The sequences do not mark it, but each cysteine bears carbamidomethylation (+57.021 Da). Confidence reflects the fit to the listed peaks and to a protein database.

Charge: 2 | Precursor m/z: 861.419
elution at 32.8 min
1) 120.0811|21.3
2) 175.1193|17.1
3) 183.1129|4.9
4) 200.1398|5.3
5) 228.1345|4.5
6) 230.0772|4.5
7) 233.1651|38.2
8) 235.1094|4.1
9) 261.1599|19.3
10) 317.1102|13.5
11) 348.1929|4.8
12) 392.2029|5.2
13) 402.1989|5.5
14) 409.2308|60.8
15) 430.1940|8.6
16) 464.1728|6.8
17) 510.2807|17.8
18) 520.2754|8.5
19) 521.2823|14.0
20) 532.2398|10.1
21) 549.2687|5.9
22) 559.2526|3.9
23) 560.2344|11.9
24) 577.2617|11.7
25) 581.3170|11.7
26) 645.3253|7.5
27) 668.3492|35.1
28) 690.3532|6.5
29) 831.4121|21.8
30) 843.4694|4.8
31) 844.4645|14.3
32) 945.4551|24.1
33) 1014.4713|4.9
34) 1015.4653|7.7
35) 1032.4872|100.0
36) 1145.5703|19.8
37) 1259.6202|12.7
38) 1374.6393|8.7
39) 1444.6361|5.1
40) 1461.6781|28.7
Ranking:
1. IFSDNIANYSATSYR - 0.90
PTMs: none
Elemental formula: C76H112N20O26
Bonds covered: 6 of 14
Neutral mass: 1720.823 Da
Stretches of unproven order: I1-F2, A7-Y14
Fragment annotation:
1) 120.0811|21.3 = imm(F)
2) 175.1193|17.1 = y1
3) 183.1129|4.9 = none
4) 200.1398|5.3 = internal-NI-CO
5) 228.1345|4.5 = internal-NI
6) 230.0772|4.5 = internal-DN
7) 233.1651|38.2 = a2
8) 235.1094|4.1 = internal-FS
9) 261.1599|19.3 = b2
10) 317.1102|13.5 = internal-SDN
11) 348.1929|4.8 = b3
12) 392.2029|5.2 = none
13) 402.1989|5.5 = none
14) 409.2308|60.8 = none
15) 430.1940|8.6 = internal-SDNI
16) 464.1728|6.8 = none
17) 510.2807|17.8 = none
18) 520.2754|8.5 = none
19) 521.2823|14.0 = none
20) 532.2398|10.1 = none
21) 549.2687|5.9 = a5
22) 559.2526|3.9 = b5-H2O
23) 560.2344|11.9 = b5-NH3
24) 577.2617|11.7 = b5
25) 581.3170|11.7 = none
26) 645.3253|7.5 = none
27) 668.3492|35.1 = none
28) 690.3532|6.5 = b6
29) 831.4121|21.8 = none
30) 843.4694|4.8 = none
31) 844.4645|14.3 = none
32) 945.4551|24.1 = none
33) 1014.4713|4.9 = y9-H2O
34) 1015.4653|7.7 = y9-NH3
35) 1032.4872|100.0 = y9
36) 1145.5703|19.8 = y10
37) 1259.6202|12.7 = y11
38) 1374.6393|8.7 = y12
39) 1444.6361|5.1 = y13-NH3
40) 1461.6781|28.7 = y13

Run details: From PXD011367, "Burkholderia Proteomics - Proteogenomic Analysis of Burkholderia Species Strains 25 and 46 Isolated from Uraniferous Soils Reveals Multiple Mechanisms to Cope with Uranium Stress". Derived from Burkholderia sp. H5.7(2011). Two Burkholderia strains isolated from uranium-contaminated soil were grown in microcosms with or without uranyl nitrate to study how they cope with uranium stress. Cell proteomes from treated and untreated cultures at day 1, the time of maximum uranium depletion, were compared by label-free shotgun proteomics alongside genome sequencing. Sample conditions: strain: SRS-46; genome: SAMN08567954; material: cells; treatment: uranyl nitrate; dose: 1000 µM uranium; time: 1 day; medium: 4 M medium with 0.04% yeast extract. Cleavage enzyme: trypsin. Spectra from Q Exactive.